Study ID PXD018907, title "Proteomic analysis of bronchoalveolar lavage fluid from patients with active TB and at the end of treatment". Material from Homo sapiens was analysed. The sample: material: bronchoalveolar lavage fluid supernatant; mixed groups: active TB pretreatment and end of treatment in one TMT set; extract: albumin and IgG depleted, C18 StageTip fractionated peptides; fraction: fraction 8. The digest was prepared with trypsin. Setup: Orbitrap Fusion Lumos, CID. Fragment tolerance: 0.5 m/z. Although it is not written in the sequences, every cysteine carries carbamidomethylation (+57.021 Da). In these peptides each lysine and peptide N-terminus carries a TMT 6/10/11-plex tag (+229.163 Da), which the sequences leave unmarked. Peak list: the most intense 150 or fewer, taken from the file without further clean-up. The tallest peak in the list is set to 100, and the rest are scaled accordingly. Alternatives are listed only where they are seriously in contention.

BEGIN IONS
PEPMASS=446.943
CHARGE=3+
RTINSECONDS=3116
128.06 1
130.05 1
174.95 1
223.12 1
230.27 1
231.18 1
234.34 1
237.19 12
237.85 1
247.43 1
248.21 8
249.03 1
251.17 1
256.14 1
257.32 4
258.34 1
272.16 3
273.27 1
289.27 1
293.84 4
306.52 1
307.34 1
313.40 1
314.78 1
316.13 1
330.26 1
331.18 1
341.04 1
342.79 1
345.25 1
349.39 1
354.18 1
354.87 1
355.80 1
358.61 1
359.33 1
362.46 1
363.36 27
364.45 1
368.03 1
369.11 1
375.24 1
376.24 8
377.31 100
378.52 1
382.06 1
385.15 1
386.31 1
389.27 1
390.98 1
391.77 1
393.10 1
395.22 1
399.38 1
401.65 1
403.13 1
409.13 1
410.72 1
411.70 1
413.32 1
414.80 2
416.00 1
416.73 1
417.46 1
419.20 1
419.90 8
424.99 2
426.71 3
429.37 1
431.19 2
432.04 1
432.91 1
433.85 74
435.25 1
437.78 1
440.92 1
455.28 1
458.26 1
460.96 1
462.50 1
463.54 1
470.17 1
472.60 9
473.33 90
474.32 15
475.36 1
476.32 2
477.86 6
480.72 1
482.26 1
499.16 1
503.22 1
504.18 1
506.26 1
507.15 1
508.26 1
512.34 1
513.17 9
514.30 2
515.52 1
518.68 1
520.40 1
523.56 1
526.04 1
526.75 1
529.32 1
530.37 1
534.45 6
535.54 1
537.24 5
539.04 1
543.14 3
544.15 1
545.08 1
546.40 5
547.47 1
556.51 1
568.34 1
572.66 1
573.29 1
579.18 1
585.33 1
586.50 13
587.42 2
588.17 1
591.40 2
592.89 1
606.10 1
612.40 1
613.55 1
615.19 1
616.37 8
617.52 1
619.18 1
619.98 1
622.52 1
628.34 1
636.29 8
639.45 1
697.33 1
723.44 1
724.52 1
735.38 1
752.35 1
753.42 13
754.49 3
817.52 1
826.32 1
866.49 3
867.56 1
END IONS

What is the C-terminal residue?
Lysine, written K.

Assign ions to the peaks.
* 237.19 = y2++
* 293.84 = y3++
* 376.24 = y1
* 377.31 = b5++
* 426.71 = y5++
* 433.85 = b6++
* 473.33 = y2
* 474.32 = y2 iso1
* 586.50 = y3
* 587.42 = y3 iso1
* 616.37 = b4
* 617.52 = b4 iso1
* 753.42 = b5
* 754.49 = b5 iso1
* 866.49 = b6
* 867.56 = b6 iso1

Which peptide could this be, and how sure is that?
SLGEHLPK
Certainty: firm, 98%

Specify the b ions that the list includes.
b4, b5 and b6.

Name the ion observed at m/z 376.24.
m/z 376.24 is assigned as y1, that is, the last residue (K), charge 1+.

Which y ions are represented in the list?
y1, y2, y3 and y5.